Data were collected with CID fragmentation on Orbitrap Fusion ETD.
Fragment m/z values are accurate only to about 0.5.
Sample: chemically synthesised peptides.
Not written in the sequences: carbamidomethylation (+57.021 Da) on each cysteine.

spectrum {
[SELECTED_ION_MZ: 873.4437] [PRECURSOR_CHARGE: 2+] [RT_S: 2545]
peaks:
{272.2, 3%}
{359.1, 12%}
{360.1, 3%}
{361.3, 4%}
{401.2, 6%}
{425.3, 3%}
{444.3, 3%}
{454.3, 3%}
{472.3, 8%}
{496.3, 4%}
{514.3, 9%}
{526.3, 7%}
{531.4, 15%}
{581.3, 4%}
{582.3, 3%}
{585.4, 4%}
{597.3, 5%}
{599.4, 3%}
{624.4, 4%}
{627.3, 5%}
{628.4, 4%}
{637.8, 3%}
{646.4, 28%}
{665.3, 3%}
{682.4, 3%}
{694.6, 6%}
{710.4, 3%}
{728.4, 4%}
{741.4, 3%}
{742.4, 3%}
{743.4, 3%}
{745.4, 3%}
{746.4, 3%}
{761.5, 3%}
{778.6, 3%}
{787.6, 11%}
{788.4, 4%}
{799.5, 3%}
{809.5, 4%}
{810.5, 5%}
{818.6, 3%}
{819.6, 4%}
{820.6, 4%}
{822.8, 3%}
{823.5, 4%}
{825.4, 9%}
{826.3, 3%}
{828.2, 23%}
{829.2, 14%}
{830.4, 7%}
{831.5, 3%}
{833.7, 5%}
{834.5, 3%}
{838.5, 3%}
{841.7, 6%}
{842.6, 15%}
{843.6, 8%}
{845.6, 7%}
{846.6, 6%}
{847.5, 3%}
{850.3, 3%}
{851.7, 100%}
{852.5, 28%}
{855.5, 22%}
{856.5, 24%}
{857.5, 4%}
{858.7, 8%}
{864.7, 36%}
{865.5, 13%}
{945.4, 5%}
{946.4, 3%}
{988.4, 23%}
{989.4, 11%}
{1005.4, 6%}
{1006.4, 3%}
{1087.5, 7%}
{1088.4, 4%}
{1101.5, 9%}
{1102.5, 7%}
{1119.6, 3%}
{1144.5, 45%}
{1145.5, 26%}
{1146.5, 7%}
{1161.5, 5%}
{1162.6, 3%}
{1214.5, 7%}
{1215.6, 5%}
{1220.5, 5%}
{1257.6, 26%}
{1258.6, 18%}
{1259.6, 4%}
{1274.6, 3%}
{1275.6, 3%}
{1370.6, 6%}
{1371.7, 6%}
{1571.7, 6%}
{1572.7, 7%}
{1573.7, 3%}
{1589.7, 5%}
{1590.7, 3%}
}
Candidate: TAWILGVYCRTYSR
Certainty: high
Runners-up: none found
Cleavages seen: 10 of 13
Matched peaks: 359.1 -> b3+ | 360.1 -> b3+ iso1 | 425.3 -> y3+ | 444.3 -> a4+ | 454.3 -> b4-H2O+ | 472.3 -> b4+ | 526.3 -> y4+ | 585.4 -> b5+ | 624.4 -> b6-H2O+ | 665.3 -> y5-NH3+ | 682.4 -> y5+ | 741.4 -> b7+ | 787.6 -> y12++ | 825.4 -> y6-NH3+ | 826.3 -> y6-NH3+ iso1 | 842.6 -> y6+ | 843.6 -> y6+ iso1 | 864.7 -> p-H2O++ | 988.4 -> y7-NH3+ | 989.4 -> y7-NH3+ iso1 | 1005.4 -> y7+ | 1006.4 -> y7+ iso1 | 1144.5 -> y9-NH3+ | 1145.5 -> y9-NH3+ iso1 | 1161.5 -> y9+ | 1162.6 -> y9+ iso1 | 1220.5 -> b10+ | 1257.6 -> y10-NH3+ | 1258.6 -> y10-NH3+ iso1 | 1274.6 -> y10+ | 1275.6 -> y10+ iso1 | 1571.7 -> b13+ | 1572.7 -> b13+ iso1